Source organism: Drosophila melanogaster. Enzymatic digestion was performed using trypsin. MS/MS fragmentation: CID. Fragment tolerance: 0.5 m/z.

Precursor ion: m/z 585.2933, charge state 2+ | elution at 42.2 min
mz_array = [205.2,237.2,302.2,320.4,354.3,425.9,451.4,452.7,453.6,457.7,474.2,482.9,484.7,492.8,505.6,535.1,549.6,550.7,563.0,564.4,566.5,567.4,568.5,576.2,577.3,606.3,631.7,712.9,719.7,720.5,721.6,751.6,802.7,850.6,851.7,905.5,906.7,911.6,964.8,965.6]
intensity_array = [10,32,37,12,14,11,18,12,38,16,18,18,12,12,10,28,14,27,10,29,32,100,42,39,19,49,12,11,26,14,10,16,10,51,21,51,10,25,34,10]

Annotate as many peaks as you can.
606.3 y5; 719.7 y6 +L; 905.5 y7 +W; 453.6 y7^2; 451.4 b3 +TYW; 564.4 b4 +L; 237.2 a2; 535.1 y8^2 or y4; 576.2 prec-H2O^2; 720.5 y6 isotope

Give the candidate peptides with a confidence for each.
TYWLANM[Oxidation]VR - 98%

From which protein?
C-terminal-binding protein (CtBP, O46036), residues 143 to 151.

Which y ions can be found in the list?
y5, y6 and y7.

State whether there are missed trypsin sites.
Zero.